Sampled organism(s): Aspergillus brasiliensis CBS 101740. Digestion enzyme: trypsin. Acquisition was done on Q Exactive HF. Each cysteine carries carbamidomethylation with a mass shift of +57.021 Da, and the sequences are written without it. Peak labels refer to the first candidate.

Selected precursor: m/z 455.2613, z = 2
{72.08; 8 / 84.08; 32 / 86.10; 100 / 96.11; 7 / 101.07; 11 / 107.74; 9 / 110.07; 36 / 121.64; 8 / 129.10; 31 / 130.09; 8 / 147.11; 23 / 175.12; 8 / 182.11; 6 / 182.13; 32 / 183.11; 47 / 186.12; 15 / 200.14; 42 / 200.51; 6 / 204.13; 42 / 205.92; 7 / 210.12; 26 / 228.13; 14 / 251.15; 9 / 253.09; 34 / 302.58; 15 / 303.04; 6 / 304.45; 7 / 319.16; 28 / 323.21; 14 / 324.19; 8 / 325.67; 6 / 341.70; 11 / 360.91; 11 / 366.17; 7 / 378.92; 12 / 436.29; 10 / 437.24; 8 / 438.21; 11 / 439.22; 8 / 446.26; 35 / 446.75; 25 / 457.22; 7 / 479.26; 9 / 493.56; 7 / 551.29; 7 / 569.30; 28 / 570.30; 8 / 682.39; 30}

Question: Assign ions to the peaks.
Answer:
- 147.11: y1
- 204.13: y2
- 319.16: y3
- 569.30: y5
- 682.39: y6
- 341.70: y6(2+)
- 228.13: b2
- 129.10: y1-H2O
- 130.09: y1-NH3
- 186.12: y2-H2O
- 438.21: y4-H2O
- 551.29: y5-H2O
- 210.12: b2-H2O
- 323.21: b3-H2O
- 324.19: b3-NH3
- 436.29: b4-H2O
- 101.07: a1
- 200.14: a2
- 446.26: precursor-H2O(2+)
- 446.75: precursor-NH3(2+)
- 251.15: internal IH
- 253.09: internal HD
- 479.26: internal IIHD
- 72.08: immonium V
- 84.08: immonium K-NH3
- 86.10: immonium L/I
- 110.07: immonium H

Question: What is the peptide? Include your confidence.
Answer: QVIIHDGK, 0.99